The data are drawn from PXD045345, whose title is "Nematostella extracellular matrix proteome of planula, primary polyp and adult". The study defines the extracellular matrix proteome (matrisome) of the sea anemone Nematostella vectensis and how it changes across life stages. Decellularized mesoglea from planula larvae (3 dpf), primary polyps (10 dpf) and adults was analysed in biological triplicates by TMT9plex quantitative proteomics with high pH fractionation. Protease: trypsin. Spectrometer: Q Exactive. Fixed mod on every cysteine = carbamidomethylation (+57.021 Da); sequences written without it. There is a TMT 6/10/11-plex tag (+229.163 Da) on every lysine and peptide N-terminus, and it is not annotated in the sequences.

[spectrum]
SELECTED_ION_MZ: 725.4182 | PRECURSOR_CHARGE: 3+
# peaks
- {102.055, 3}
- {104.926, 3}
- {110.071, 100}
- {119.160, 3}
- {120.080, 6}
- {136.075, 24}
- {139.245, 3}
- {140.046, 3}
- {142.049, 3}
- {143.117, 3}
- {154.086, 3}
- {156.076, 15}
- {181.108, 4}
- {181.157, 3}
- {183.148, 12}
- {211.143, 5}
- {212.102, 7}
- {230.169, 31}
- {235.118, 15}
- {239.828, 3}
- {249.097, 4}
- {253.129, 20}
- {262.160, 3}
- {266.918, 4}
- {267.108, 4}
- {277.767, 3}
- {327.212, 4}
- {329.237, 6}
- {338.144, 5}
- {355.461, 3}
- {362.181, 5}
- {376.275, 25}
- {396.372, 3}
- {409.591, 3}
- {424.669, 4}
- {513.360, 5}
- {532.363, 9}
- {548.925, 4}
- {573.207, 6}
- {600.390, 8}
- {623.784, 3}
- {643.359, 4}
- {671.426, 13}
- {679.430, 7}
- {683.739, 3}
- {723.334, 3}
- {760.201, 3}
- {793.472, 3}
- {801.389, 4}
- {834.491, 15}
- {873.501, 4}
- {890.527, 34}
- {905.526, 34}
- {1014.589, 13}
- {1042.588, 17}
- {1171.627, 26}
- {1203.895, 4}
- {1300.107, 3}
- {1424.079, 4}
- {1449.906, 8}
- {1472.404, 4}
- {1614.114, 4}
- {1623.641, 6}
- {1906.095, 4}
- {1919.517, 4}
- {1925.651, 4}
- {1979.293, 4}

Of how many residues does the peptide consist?
A total of 16 residues.

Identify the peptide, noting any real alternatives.
VLASAYAHELPNFGVK - 0.99

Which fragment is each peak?
110.071 is immonium H | 890.527 is y6 | 905.526 is b7 | 230.169 is whole tag | 1171.627 is b9 | 376.275 is y1 | 136.075 is immonium Y | 1042.588 is b8 | 834.491 is b6 | 671.426 is b5 | 1014.589 is a8 | 183.148 is int(LP-CO) | 532.363 is y3 | 600.390 is b4 | 679.430 is y4 | 212.102 is int(PN) | 329.237 is b1 | 120.080 is immonium F | 338.144 is int(AHE) | 513.360 is b3 | 211.143 is int(LP) | 267.108 is int(HE) | 249.097 is int(HE-H2O) | 873.501 is y6-NH3 | 793.472 is y5 | 102.055 is immonium E

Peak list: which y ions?
y1, y3, y4, y5 and y6.

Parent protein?
Large ribosomal subunit protein uL18 (NEMVEDRAFT_v1g179973, A7RMX8), residues 74 to 89.

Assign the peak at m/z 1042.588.
The peak at m/z 1042.588 belongs to b8, i.e. the first 8 residues (VLASAYAH), charge 1+.